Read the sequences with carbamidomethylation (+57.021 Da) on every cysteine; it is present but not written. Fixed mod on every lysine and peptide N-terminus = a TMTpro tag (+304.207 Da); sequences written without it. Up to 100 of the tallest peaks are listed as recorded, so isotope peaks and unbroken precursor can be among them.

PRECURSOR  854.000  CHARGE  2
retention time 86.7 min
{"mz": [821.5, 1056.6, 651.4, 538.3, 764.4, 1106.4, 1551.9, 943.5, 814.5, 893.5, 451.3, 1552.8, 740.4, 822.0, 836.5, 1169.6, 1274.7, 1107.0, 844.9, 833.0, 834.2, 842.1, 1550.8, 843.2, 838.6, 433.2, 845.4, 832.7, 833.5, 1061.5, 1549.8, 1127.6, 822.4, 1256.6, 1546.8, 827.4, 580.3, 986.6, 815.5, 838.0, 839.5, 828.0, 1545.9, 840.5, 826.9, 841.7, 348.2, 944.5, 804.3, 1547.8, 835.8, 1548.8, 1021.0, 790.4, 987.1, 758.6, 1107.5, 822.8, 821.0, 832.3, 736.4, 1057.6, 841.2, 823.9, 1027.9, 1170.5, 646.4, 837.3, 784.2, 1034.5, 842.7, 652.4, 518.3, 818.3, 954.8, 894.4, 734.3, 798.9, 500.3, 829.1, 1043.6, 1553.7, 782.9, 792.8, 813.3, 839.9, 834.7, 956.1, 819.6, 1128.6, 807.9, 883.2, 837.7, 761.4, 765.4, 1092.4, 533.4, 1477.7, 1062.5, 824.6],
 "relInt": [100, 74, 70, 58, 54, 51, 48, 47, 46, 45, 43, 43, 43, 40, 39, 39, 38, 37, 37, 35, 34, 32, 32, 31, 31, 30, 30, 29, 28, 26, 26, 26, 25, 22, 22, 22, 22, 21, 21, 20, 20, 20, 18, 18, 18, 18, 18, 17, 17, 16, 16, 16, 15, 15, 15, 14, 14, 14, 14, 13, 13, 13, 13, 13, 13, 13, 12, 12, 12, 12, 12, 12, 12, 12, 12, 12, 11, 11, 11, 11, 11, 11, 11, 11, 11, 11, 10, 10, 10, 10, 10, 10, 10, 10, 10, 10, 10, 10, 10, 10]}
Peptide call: QFAIEYISK - confident, 99%
Modified residues: only the fixed ones
Elemental formula: C68[13C]14H129N13[15N]4O21
Bonds covered: 7 of 8
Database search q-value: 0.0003
Protein's organism: Homo sapiens
Observed mass: 1705.985 Da
Residues whose order the peaks leave open: Y6-I7
Peak identities: 451.3 -> y1, 538.3 -> y2, 814.5 -> y4, 943.5 -> y5, 1056.6 -> y6, 1127.6 -> y7, 1274.7 -> y8, 433.2 -> b1, 580.3 -> b2, 764.4 -> b4, 893.5 -> b5, 1169.6 -> b7, 1256.6 -> b8, 651.4 -> y3 or b3, 844.9 -> precursor-H2O^2, 765.4 -> b4+i, 815.5 -> y4+i, 894.4 -> b5+i, 944.5 -> y5+i, 1057.6 -> y6+i, 1128.6 -> y7+i, 1170.5 -> b7+i

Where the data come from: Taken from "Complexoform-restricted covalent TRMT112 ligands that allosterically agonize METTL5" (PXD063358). The specimen is from Homo sapiens. Chemical proteomic (activity-based protein profiling) study of bicyclopyrrolidine acrylamide stereoprobes to find proteins they engage stereoselectively in human cancer cells, leading to a TRMT112 ligand that acts only in the METTL5 complex. These runs are fractions of one TMT multiplex from protein-directed ABPP in Ramos cells pretreated with non-alkyne competitors or DMSO and then with stereomatched alkyne probes. Experimental condition: strain: Ramos; material: cells; extract: streptavidin enrichment of probe-labelled proteins (protein-directed ABPP); method: TMT multiplex, MS3, Orbitrap; multiplexed conditions: DMSO or competitors FWG-1A, FWG-1B, FWG-2A, FWG-2B (50 µM, 3 h) followed by alkyne probes FWG-3A, FWG-3B, FWG-4A, FWG-4B (10 µM, 1 h); fraction: 09. The digesting enzyme was trypsin. The fragmentation method was CID. Fragments were measured at unit resolution, so match them within 0.5 m/z.